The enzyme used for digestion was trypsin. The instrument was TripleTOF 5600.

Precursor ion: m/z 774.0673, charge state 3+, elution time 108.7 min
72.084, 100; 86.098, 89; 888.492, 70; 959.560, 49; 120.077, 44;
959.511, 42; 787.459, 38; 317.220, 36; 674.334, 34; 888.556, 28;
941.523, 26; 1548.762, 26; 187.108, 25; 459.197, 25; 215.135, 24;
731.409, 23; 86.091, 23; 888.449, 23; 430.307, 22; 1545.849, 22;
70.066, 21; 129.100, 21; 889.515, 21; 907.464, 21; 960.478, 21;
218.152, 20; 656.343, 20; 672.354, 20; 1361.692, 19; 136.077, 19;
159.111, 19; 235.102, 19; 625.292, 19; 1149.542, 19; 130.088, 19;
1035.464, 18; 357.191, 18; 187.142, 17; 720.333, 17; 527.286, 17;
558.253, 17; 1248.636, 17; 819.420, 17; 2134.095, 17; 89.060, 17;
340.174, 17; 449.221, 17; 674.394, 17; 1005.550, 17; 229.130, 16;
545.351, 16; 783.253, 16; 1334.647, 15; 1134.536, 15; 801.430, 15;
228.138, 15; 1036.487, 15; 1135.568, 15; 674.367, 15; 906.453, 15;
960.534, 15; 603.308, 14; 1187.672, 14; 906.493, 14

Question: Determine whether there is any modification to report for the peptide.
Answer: No, nothing to report.

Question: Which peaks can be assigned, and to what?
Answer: 72.084 -> Imm-V; 86.098 -> Imm-L/I; 888.492 -> y8+; 959.560 -> y9+; 787.459 -> y7+; 317.220 -> y3+; 941.523 -> y9-H2O+; 187.108 -> b2+; 215.135 -> internal-TL; 888.449 -> b16++; 430.307 -> y4+; 129.100 -> y1-H2O+; 218.152 -> y2+; 656.343 -> y6-H2O+; 672.354 -> b12-H2O++; 1361.692 -> b12+; 159.111 -> y3++; 130.088 -> y1-NH3+; 187.142 -> internal-TL-CO; 1248.636 -> b11+; 2134.095 -> y19+; 1005.550 -> b9+; 1134.536 -> b10+; 228.138 -> internal-NL; 674.367 -> y6+; 906.453 -> b8+

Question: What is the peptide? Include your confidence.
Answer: {"VSFDTDKLVENLATLEDIVAK": "very strong, 99%"}

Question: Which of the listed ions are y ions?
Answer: y2, y3, y4, y6, y7, y8, y9 and y19.

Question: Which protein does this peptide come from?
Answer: Large ribosomal subunit protein uL1 (rplA, B2G5T2, Limosilactobacillus reuteri), residues 179 to 199.